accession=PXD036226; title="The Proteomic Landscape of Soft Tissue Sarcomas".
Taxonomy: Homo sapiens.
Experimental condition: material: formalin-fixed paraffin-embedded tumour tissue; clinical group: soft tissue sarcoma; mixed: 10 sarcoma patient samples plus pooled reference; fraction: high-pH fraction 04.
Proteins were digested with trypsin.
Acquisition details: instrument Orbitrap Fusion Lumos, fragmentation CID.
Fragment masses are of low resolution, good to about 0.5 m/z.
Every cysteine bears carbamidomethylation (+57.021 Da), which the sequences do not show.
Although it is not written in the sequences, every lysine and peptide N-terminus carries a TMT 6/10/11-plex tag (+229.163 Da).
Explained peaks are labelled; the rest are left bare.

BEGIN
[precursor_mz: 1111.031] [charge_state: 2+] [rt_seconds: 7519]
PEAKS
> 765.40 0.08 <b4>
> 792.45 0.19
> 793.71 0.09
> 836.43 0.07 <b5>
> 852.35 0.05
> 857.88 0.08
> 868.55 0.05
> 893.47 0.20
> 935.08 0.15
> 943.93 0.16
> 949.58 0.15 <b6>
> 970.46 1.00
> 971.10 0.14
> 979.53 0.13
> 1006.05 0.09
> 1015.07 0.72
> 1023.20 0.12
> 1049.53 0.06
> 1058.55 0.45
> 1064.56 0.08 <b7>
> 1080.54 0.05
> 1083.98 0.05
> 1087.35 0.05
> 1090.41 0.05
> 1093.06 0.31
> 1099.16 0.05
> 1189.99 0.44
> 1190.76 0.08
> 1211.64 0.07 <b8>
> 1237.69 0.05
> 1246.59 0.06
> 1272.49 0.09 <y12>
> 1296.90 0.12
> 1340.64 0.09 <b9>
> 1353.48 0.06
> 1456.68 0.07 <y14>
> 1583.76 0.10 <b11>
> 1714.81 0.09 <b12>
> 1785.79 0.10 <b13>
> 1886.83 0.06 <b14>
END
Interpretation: LCYVALDFENEMATAASS [0.90]
Elemental formula: C93[13C]4H150N21[15N]O33S2 | Calculated mass: 2220.0282 Da | Intensity explained: 17% | Bonds covered: 10 of 17 | Termini: one end was not made by the enzyme